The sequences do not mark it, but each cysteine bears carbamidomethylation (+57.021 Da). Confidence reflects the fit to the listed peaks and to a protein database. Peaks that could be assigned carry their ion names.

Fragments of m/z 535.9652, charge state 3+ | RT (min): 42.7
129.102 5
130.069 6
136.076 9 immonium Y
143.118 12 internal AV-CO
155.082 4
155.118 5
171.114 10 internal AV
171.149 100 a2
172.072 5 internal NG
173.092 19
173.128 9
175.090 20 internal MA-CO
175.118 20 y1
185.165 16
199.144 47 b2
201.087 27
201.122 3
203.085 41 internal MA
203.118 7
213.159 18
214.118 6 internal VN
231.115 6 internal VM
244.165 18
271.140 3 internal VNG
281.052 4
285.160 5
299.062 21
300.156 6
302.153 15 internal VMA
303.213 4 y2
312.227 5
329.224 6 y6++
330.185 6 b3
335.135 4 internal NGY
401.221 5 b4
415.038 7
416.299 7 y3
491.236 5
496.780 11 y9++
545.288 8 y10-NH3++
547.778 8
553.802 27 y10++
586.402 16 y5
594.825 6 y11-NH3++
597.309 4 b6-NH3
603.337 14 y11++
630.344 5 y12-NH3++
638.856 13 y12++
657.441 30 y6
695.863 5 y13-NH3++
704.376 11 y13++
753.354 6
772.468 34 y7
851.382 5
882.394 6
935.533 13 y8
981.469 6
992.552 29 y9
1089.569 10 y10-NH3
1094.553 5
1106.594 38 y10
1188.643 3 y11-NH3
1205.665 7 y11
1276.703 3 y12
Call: VVMAVNGYDAGLLKR
Posterior probability: 99%
Modified residues: none; Molecular formula: C71H120N20O20S; Theoretical neutral mass: 1604.8708 Da; Backbone bonds with an ion: 12 of 14; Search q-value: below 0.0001; From protein: Leucine-binding protein domain-containing protein (FRAAL3800, Q0RJ69); Position in protein: 260-274; Taxon: Frankia alni; Measured neutral mass: 1604.874 Da
Another precursor seems to contribute: AEVLVLVEHADGEPK [z=3] - b2 201.09, y2 244.17, b3 300.16, y7 753.35, y8 882.39, y9 981.47, y10 1094.55

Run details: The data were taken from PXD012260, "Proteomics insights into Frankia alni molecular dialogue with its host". The biological material was derived from Frankia alni ACN14a. Conditions of this sample: strain: ACN14a. Proteolytic enzyme: trypsin. Data were collected on Q Exactive.